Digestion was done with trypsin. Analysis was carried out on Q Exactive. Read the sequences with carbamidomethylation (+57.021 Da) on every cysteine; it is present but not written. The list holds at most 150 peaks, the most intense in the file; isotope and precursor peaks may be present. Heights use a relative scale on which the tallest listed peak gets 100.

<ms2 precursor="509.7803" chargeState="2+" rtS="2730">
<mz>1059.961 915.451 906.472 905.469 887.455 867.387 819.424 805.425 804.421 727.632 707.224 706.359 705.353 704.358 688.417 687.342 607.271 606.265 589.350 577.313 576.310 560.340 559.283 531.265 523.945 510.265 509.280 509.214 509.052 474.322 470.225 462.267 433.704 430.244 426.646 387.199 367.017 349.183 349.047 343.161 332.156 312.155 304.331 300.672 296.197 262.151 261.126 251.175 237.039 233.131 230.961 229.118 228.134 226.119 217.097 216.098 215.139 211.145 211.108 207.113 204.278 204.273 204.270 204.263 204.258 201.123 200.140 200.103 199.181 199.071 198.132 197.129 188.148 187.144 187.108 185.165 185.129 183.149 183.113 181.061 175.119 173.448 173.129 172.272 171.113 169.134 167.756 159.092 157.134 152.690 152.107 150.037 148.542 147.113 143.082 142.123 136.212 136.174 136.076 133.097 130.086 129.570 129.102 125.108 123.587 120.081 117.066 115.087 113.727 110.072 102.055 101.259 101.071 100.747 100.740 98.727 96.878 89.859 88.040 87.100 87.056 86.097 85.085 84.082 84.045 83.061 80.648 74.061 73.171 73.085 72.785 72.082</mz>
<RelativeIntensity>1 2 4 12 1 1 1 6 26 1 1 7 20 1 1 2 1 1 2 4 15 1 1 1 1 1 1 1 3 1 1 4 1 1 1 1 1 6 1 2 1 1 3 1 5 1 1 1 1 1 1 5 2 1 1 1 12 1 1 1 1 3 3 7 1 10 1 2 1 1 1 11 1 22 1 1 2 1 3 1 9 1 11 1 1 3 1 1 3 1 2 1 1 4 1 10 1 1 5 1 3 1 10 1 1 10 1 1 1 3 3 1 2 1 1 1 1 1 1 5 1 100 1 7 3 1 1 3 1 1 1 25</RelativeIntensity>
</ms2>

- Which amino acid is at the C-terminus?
  It is arginine (R).

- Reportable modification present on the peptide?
  None.

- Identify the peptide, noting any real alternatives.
  ITVENLSSR
Confidence: confident
Lower-ranked matches: none

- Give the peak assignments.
  72.082 = imm. V | 73.085 = imm. V 13C | 74.061 = imm. T | 84.045 = imm. E-H2O | 86.097 = imm. L/I | 87.056 = imm. N | 87.100 = imm. L/I 13C | 102.055 = imm. E | 173.129 = internal-TV-CO | 175.119 = y1 | 183.113 = internal-TV-H2O | 187.144 = a2 | 188.148 = a2 13C | 197.129 = b2-H2O | 198.132 = b2-H2O 13C | 200.140 = internal-NL-CO | 201.123 = internal-TV | 211.108 = internal-VE-H2O | 215.139 = b2 | 228.134 = internal-NL | 229.118 = internal-VE | 262.151 = y2 | 296.197 = b3-H2O | 332.156 = y3-NH3 | 343.161 = internal-VEN | 349.183 = y3 | 462.267 = y4 | 559.283 = y5-NH3 | 576.310 = y5 | 577.313 = y5 13C | 687.342 = y6-H2O | 705.353 = y6 | 706.359 = y6 13C | 804.421 = y7 | 805.425 = y7 13C | 887.455 = y8-H2O | 905.469 = y8 | 906.472 = y8 13C